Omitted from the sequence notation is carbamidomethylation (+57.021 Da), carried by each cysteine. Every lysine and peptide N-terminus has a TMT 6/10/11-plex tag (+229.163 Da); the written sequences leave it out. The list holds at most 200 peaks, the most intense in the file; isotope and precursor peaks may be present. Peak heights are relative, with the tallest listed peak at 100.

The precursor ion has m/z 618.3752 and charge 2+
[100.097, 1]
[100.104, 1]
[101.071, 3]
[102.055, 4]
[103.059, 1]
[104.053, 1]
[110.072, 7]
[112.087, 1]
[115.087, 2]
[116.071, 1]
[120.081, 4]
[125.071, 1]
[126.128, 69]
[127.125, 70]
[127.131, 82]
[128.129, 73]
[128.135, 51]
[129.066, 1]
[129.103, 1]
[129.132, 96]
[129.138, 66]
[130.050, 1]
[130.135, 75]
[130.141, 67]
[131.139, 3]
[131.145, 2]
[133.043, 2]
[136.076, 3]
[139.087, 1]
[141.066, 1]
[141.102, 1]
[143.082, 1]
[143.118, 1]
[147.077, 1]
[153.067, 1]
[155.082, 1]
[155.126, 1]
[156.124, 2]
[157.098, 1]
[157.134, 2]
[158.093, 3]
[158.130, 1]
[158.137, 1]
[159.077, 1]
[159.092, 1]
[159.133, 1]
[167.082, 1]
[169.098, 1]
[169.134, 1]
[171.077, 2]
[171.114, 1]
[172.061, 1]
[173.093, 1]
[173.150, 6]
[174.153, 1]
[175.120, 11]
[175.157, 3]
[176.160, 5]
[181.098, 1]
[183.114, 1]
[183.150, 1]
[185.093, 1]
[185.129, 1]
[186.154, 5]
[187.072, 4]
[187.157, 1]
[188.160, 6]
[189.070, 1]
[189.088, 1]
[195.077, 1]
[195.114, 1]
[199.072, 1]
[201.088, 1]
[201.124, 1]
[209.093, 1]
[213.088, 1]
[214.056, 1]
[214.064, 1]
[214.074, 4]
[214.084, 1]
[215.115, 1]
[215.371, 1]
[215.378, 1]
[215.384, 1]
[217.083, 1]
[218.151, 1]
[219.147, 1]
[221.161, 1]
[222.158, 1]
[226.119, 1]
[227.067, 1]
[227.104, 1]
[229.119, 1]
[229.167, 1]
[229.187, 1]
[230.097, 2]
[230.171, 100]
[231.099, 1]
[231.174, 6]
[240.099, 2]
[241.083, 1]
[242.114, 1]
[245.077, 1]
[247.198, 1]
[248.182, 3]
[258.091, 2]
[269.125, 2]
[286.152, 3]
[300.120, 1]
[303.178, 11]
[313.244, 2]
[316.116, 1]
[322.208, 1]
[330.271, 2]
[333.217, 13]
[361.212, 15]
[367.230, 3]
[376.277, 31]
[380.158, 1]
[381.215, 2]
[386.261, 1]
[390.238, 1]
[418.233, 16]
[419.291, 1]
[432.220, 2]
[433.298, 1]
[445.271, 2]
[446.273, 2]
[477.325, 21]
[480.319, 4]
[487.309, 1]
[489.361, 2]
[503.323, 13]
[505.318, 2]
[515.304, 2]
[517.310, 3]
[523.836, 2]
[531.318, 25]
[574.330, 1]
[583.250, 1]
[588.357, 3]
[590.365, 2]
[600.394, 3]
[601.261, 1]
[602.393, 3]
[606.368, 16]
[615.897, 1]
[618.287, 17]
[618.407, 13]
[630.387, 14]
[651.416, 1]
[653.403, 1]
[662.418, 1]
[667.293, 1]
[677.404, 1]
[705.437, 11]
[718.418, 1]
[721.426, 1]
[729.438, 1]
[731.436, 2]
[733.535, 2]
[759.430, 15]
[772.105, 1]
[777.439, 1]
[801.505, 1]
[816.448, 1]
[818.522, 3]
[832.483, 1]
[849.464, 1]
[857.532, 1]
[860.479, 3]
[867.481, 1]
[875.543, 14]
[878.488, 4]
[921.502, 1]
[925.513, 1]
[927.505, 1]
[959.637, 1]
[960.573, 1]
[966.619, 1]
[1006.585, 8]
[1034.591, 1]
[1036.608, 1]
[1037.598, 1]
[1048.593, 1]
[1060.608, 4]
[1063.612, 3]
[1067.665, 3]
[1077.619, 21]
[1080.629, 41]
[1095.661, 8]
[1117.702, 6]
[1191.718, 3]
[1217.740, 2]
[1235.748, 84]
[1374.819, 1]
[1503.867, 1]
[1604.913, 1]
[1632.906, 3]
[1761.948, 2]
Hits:
- MGLVETK | 0.99
Calculated mass: 1234.7361 Da | Error: -0.2 ppm | Matched intensity: 75% | Backbone bonds with an ion: 6 of 6 | Protein match: Methylglutaconyl-CoA hydratase, mitochondrial (AUH, Q13825) | Species: Homo sapiens | Order taken from the database: none
Marked peaks:
  230.171 intact tag
  129.132 tag reporter
  1235.748 prec
  127.131 tag reporter
  130.135 tag reporter
  128.129 tag reporter
  127.125 tag reporter
  126.128 tag reporter
  130.141 tag reporter
  129.138 tag reporter
  128.135 tag reporter
  376.277 y1
  531.318 b3
  477.325 y2
  418.233 b2
  606.368 y3
  361.212 b1
  759.430 b5
  875.543 y6
  630.387 b4
  333.217 a1
  503.323 a3
  705.437 y4
  231.174 intact tag 13C
  102.055 immonium E
  602.393 a4
  860.479 b6
  131.139 tag reporter
  818.522 y5
  588.357 y3-H2O
  131.145 tag reporter
  731.436 a5
  390.238 a2
  832.483 a6
  104.053 immonium M
  103.059 immonium E 13C
  857.532 y6-H2O

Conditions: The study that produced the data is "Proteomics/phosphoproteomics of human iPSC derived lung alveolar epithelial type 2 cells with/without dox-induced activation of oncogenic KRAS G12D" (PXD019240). Sampled organism(s): Homo sapiens. Sample details: strain: iPSC line with NKX2-1 GFP and SFTPC tdTomato reporters; material: iPSC-derived alveolar epithelial type 2 cells; genotype: doxycycline-inducible KRAS G12D in AAVS1; extract: whole proteome; tmt mix: doxycycline vs vehicle. The protease used was trypsin. The experiment used Q Exactive HF-X as its mass spectrometer. Charge deconvolution was applied to those fragments whose charge was readable.